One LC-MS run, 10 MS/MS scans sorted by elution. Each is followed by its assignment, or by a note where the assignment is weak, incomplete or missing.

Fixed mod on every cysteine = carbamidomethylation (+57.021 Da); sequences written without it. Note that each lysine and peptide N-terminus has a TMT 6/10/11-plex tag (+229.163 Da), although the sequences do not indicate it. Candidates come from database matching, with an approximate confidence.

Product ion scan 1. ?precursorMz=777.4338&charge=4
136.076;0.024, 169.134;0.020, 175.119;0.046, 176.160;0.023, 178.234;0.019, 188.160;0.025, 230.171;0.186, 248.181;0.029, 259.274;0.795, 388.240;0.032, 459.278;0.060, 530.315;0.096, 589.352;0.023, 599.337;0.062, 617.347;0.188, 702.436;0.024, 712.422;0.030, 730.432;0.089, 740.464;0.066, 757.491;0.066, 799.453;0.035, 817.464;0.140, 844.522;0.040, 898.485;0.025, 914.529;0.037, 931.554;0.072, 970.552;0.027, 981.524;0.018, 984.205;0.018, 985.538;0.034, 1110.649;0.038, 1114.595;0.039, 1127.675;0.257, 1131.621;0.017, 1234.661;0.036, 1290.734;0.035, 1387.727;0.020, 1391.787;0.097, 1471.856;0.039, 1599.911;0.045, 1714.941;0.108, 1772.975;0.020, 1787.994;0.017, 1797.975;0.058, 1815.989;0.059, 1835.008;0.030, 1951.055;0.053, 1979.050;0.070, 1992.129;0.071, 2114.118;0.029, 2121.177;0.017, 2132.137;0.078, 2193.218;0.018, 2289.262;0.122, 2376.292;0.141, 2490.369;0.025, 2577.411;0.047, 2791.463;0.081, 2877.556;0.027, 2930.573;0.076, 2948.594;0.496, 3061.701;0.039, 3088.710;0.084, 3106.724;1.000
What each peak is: y1 = 175.119 | y4 = 757.491 | y5 = 844.522 | y6 = 931.554 | y8 = 1127.675 | y9 = 1290.734 | y10 = 1391.787 | y13 = 1992.129 | y14 = 2121.177 | y16 = 2289.262 | y17 = 2376.292 | b2 = 388.240 | b3 = 459.278 | b4 = 530.315 | b5 = 617.347 | b6 = 730.432 | b7 = 817.464 | b10 = 1114.595 | b11 = 1471.856 | b12 = 1599.911 | b13 = 1714.941 | b14 = 1815.989 | b15 = 1979.050 | y4-NH3 = 740.464 | y8-NH3 = 1110.649 | b5-H2O = 599.337 | b6-H2O = 712.422 | b7-H2O = 799.453 | b14-H2O = 1797.975 | b15-NH3(2+) = 981.524 | a5 = 589.352 | a6 = 702.436 | a14 = 1787.994 | a15 = 1951.055 | internal PAEKQD = 898.485 | Imm-Y = 136.076 | tag ion = 230.171
Likeliest peptide: GTAASISPAEKQDTYPVSSPQKR at M+1 - 0.99
Monoisotopic mass: 3104.7075 Da; Share of listed intensity explained: 45%; From protein: Surfactin synthase subunit 1 (srfAA, P27206); Measured neutral mass: 3105.706 Da (M+1 peak)

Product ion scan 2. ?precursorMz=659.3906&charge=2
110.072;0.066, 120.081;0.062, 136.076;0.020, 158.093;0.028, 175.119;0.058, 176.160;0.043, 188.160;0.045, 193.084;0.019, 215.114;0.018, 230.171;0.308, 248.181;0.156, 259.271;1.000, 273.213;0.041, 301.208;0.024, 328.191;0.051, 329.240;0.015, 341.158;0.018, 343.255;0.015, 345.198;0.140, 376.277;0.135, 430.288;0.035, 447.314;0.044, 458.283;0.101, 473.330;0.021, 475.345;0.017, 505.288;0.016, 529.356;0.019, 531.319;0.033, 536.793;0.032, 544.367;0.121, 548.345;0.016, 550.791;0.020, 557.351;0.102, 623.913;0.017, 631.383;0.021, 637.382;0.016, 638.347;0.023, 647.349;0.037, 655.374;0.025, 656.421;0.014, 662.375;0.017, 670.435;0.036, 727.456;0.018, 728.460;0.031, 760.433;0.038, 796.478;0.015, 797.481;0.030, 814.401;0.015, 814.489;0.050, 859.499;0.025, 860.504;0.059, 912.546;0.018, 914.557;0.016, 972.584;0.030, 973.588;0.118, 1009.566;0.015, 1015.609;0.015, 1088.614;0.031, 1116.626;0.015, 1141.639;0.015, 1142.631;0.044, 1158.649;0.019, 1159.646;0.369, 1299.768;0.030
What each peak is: y1 = 175.119 | y7 = 647.349 | y8 = 760.433 | y9 = 859.499 | y10 = 972.584 | b1 = 345.198 | b2 = 458.283 | b3 = 557.351 | b4 = 670.435 | b5 = 727.456 | b6 = 814.489 | y1-NH3 = 158.093 | y2-NH3 = 215.114 | b6-H2O = 796.478 | a2 = 430.288 | a3 = 529.356 | tag ion = 230.171 | b5 iso1 = 728.460 | b6-H2O iso1 = 797.481 | y9 iso1 = 860.504 | y10 iso1 = 973.588
Likeliest peptide: DIVIGSVTAGR at M+1 - 0.99
Monoisotopic mass: 1315.7663 Da; Share of listed intensity explained: 32%; From protein: Surfactin synthase subunit 2 (srfAB, Q04747); Measured neutral mass: 1316.767 Da (M+1 peak)

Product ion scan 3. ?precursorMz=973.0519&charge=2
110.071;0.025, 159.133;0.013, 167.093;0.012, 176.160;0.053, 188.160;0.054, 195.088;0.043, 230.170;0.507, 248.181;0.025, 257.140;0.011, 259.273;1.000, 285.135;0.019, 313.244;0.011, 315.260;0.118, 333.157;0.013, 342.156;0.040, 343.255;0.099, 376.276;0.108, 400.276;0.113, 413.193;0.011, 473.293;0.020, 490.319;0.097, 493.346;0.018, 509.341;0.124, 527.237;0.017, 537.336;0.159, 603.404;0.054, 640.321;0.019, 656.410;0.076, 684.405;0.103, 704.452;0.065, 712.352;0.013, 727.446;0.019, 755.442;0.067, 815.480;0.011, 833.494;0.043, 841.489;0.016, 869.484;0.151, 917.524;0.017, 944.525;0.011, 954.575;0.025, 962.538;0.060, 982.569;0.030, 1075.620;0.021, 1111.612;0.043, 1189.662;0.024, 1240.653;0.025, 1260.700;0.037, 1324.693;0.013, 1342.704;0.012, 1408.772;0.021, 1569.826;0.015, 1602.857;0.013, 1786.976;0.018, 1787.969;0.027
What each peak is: y1 = 376.276 | y2 = 490.319 | y3 = 603.404 | y4 = 704.452 | y5 = 833.494 | y6 = 962.538 | y7 = 1075.620 | y8 = 1189.662 | y9 = 1260.700 | b1 = 343.255 | b2 = 400.276 | b3 = 537.336 | b4 = 684.405 | b5 = 755.442 | b6 = 869.484 | b7 = 982.569 | b8 = 1111.612 | b9 = 1240.653 | y2-NH3 = 473.293 | y5-H2O = 815.480 | y6-H2O = 944.525 | a1 = 315.260 | a3 = 509.341 | a4 = 656.410 | a5 = 727.446 | a6 = 841.489 | a7 = 954.575 | internal GH-CO = 167.093 | internal GH = 195.088 | internal HF-CO = 257.140 | internal HF = 285.135 | internal FAN = 333.157 | internal GHF = 342.156 | internal GHFA = 413.193 | Imm-H = 110.071 | tag ion = 230.170
Likeliest peptide: IGHFANIEETLNK at M+1 - 0.99
Monoisotopic mass: 1943.0882 Da; Share of listed intensity explained: 64%; From protein: Septum site-determining protein DivIVA (divIVA, P71021); Measured neutral mass: 1944.089 Da (M+1 peak)

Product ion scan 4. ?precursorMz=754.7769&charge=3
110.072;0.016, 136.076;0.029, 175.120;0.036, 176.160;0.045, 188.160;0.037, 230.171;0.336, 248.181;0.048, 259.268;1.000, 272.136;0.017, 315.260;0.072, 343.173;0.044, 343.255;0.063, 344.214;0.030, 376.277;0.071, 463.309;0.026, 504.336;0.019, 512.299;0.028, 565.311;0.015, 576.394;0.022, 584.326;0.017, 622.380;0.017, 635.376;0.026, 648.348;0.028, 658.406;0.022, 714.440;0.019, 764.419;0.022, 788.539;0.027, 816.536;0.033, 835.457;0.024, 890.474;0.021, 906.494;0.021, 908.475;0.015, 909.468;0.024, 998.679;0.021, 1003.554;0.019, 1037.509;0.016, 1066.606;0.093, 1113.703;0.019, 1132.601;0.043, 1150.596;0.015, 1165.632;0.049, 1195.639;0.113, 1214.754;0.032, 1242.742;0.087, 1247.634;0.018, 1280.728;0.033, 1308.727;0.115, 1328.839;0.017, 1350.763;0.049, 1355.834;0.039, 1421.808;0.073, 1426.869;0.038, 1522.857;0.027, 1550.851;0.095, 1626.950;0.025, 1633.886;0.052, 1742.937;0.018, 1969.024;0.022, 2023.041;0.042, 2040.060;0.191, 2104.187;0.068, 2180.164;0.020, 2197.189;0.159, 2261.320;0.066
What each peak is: y1 = 376.277 | y2 = 504.336 | y3 = 635.376 | y4 = 764.419 | y5 = 835.457 | y6 = 906.494 | b4 = 816.536 | b7 = 1113.703 | b8 = 1242.742 | b9 = 1355.834 | b10 = 1426.869 | b12 = 1626.950 | a4 = 788.539 | a8 = 1214.754 | parent = 2261.320 | tag ion = 230.171
Likeliest peptide: ATGKPLSELAAEMQK at M+1 - 0.90
Monoisotopic mass: 2260.3069 Da; Share of listed intensity explained: 22%; From protein: Phosphoglucosamine mutase (glmM, O34824); Measured neutral mass: 2261.309 Da (M+1 peak)

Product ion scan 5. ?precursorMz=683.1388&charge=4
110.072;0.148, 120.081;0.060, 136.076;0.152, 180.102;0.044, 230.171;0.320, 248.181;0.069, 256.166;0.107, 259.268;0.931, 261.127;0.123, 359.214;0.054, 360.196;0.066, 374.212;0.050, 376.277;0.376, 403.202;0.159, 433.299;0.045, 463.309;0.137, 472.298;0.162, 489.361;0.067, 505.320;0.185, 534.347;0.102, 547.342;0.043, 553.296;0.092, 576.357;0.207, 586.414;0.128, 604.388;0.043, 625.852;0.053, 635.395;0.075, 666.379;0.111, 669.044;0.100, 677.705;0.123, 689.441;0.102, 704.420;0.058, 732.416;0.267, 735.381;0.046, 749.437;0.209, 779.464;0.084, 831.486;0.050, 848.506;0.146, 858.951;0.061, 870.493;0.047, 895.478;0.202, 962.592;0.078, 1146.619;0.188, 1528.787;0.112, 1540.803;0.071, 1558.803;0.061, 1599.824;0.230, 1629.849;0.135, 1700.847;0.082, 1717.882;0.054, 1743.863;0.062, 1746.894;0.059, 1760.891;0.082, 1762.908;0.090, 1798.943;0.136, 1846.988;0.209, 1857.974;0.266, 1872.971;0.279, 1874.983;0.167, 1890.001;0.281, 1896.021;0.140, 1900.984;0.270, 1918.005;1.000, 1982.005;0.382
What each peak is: y1 = 376.277 | y2 = 505.320 | y3 = 576.357 | y4 = 689.441 | b1 = 359.214 | b2 = 472.298 | b4 = 732.416 | b5 = 895.478 | b11 = 1558.803 | b12 = 1629.849 | b11-H2O = 1540.803 | a4 = 704.420 | Imm-H = 110.072 | Imm-Y = 136.076 | tag ion = 230.171
Likeliest peptide: ELPYYPLTQSHAPAIQLAEK at M+2 - 0.98
Monoisotopic mass: 2726.5049 Da; Share of listed intensity explained: 25%; From protein: Uncharacterized aminotransferase YhxA (yhxA, P33189); Measured neutral mass: 2728.526 Da (M+2 peak)

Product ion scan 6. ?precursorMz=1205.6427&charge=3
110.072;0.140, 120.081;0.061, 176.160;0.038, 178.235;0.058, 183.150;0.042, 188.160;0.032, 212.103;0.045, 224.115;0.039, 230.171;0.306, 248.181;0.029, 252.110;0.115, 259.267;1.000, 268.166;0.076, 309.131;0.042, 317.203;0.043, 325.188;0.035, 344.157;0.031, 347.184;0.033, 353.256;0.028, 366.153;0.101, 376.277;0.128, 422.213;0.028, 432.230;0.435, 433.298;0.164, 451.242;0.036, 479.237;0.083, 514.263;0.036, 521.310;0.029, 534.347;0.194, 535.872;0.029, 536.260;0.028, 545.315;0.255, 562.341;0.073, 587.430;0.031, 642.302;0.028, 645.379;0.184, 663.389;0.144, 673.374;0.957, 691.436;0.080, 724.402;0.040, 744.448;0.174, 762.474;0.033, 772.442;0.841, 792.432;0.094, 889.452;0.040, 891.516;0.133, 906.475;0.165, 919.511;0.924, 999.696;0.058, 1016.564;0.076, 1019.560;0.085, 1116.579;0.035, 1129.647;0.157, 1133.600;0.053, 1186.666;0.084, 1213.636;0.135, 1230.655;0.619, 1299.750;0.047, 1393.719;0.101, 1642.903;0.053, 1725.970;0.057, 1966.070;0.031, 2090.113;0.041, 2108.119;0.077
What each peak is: y1 = 376.277 | y2 = 433.298 | y3 = 534.347 | y4 = 663.389 | y5 = 792.432 | y6 = 906.475 | y7 = 1019.560 | y8 = 1133.600 | y9 = 1230.655 | y10 = 1393.719 | b1 = 317.203 | b2 = 432.230 | b3 = 545.315 | b4 = 673.374 | b5 = 772.442 | b6 = 919.511 | b7 = 1016.564 | b8 = 1129.647 | b9 = 1186.666 | b10 = 1299.750 | b14 = 1642.903 | y4-H2O = 645.379 | y6-NH3 = 889.452 | y8-NH3 = 1116.579 | y9-NH3 = 1213.636 | a5 = 744.448 | a6 = 891.516 | internal PN = 212.103 | internal HN-CO = 224.115 | internal HN = 252.110 | internal PIG = 268.166 | internal GHN = 309.131 | internal PNL = 325.188 | internal GTNA = 344.157 | internal GGHN = 366.153 | internal GHNL = 422.213 | Imm-H = 110.072 | Imm-F = 120.081 | tag ion = 230.171
Likeliest peptide: SDLQVFPIGLGTNAVGGHNLYPNLNEETGK at M+2 - 0.80 / SDLQVFPIGLGTNAVGGHN[+0.9840]LYPNLNEETGK at M+1 - 0.15
From protein: Aldo-keto reductase IolS (iolS, P46336); Measured neutral mass: 3613.906 Da (M+2 peak)

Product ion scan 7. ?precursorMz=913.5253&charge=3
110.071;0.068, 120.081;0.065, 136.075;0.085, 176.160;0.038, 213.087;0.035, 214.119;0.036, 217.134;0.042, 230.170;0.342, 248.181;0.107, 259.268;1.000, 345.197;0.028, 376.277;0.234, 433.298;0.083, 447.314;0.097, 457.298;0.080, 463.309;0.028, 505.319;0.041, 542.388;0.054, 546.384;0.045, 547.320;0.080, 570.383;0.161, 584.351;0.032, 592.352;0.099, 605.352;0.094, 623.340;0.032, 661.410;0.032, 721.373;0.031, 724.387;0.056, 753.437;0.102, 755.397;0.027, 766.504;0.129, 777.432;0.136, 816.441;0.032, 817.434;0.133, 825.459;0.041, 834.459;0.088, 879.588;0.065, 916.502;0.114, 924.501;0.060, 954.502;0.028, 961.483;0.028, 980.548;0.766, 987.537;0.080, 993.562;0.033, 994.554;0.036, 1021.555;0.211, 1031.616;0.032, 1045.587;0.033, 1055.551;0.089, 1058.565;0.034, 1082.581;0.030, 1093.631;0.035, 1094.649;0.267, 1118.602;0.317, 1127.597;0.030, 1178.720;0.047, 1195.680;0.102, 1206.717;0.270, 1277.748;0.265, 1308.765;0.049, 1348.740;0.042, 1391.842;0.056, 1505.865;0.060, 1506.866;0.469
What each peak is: y1 = 376.277 | y2 = 505.319 | y3 = 592.352 | y5 = 777.432 | y6 = 924.501 | y7 = 1021.555 | y8 = 1118.602 | b1 = 345.197 | b4 = 980.548 | b5 = 1093.631 | b5(2+) = 547.320 | b6 = 1206.717 | b7 = 1277.748 | b9 = 1505.865 | b9(2+) = 753.437 | a6 = 1178.720 | Imm-F = 120.081 | Imm-Y = 136.075 | tag ion = 230.170 | b9 iso1 = 1506.866
Likeliest peptide: DKYDIIALDLPPFGQSEK at M+2 - 0.99
Monoisotopic mass: 2735.5354 Da; Share of listed intensity explained: 50%; From protein: Uncharacterized hydrolase YugF (yugF, O05235); Measured neutral mass: 2737.554 Da (M+2 peak)

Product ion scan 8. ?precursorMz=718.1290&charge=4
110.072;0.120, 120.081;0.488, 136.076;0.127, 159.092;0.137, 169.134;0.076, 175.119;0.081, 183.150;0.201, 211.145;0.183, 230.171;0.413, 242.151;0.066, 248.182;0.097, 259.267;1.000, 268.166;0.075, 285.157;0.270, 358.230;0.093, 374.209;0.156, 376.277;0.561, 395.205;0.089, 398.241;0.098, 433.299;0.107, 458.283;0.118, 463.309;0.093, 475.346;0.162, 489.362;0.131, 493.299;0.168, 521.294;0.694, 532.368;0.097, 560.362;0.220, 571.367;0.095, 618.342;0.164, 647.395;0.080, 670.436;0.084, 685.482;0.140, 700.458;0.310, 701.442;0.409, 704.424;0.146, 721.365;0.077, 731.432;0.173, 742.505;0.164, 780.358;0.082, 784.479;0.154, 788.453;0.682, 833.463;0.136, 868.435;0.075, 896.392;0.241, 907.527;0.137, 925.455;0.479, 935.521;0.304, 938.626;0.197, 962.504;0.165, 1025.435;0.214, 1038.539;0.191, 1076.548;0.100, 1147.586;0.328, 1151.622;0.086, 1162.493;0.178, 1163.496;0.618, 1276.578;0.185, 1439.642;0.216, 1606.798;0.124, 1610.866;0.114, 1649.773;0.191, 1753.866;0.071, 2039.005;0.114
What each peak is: y1 = 175.119 | y3 = 395.205 | y7 = 896.392 | y8 = 1025.435 | y9 = 1162.493 | b2 = 358.230 | b3 = 521.294 | b4 = 618.342 | b5 = 731.432 | b6 = 788.453 | b7 = 935.521 | a3 = 493.299 | a7 = 907.527 | internal PLG = 268.166 | internal YPL = 374.209 | Imm-H = 110.072 | Imm-F = 120.081 | Imm-Y = 136.076 | Imm-W = 159.092 | tag ion = 230.171 | y9 iso1 = 1163.496
Likeliest peptide: AGYPLGFIVAPIYIHEGWEEGYR at M+3 - 0.99
Monoisotopic mass: 2865.4693 Da; Share of listed intensity explained: 40%; From protein: Spore photoproduct lyase (splB, P37956); Measured neutral mass: 2868.487 Da (M+3 peak)

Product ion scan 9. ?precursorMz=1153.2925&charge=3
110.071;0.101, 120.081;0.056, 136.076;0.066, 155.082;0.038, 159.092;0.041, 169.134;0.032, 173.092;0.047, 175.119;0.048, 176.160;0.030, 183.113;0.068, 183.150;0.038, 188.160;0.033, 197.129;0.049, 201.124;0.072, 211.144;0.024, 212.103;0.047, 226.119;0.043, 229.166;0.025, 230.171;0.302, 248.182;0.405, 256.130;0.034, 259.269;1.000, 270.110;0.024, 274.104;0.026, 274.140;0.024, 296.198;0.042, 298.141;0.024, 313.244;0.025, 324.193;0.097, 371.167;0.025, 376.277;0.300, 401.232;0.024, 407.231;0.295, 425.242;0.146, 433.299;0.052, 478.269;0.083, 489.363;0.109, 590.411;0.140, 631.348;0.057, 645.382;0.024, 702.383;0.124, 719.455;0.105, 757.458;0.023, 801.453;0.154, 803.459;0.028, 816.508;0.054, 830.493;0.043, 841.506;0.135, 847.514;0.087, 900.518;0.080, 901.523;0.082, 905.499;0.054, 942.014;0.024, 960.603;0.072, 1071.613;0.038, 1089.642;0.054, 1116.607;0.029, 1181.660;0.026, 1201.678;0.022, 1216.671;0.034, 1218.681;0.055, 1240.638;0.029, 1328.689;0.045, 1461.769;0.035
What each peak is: y1 = 376.277 | y2 = 433.299 | y6 = 905.499 | b2 = 401.232 | b4 = 631.348 | b5 = 702.383 | b6 = 801.453 | b7 = 900.518 | b9 = 1116.607 | y4-CH4SO = 645.382 | y6-CH4SO = 841.506 | y8-H2O = 1071.613 | b12-NH3 = 1328.689 | tag ion = 230.171 | b7 iso1 = 901.523
Likeliest peptide: GNMVAVVTDGTAVLGLGN[+0.9840]IGPEAALPVM[+15.9949]EGK at M+2 - 0.65 / GNMVAVVTDGTAVLGLGNIGPEAALPVM[+15.9949]EGK at M+3 - 0.25
From protein: Bifunctional malic/malolactic enzyme (ytsJ, O34962); Measured neutral mass: 3456.856 Da (M+2 peak)

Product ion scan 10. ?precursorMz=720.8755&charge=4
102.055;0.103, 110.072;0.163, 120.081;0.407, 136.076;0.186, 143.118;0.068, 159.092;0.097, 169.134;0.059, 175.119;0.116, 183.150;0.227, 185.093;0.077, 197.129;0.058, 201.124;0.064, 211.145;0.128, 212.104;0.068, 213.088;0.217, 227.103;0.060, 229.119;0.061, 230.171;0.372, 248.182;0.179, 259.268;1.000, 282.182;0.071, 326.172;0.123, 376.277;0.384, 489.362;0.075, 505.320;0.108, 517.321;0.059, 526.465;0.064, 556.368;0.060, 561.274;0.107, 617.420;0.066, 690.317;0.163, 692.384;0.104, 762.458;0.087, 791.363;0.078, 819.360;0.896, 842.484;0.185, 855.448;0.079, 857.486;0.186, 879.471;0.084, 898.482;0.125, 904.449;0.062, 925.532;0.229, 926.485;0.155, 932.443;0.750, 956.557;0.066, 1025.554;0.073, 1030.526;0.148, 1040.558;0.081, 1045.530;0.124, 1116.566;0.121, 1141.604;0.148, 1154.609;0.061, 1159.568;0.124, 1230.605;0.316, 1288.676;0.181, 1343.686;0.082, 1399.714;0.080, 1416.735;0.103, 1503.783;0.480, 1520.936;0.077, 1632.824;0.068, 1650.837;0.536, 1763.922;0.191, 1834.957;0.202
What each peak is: y1 = 175.119 | y5 = 925.532 | y6 = 1040.558 | y7 = 1141.604 | y8 = 1288.676 | y9 = 1416.735 | y11 = 1650.837 | y12 = 1763.922 | y13 = 1834.957 | b3 = 561.274 | b4 = 690.317 | b5 = 819.360 | b6 = 932.443 | b7 = 1045.530 | b8 = 1116.566 | y9-NH3 = 1399.714 | y11-H2O = 1632.824 | a5 = 791.363 | a6 = 904.449 | Imm-E = 102.055 | Imm-F = 120.081 | Imm-Y = 136.076 | tag ion = 230.171
Likeliest peptide: ESDEELLALFSQFTDEYTKR at M+1 - 0.99
Monoisotopic mass: 2878.4642 Da; Share of listed intensity explained: 47%; From protein: Porphobilinogen deaminase (hemC, P16616); Measured neutral mass: 2879.473 Da (M+1 peak)

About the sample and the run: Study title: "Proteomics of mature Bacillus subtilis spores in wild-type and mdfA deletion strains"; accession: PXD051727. The origin of the sample is Bacillus subtilis PY79. Recorded for this sample: strain: PY79; material: mature spores; extract: high pH reversed-phase peptide fraction; fraction: 5. The enzyme used for digestion was trypsin. Mass spectrometer used: Orbitrap Fusion.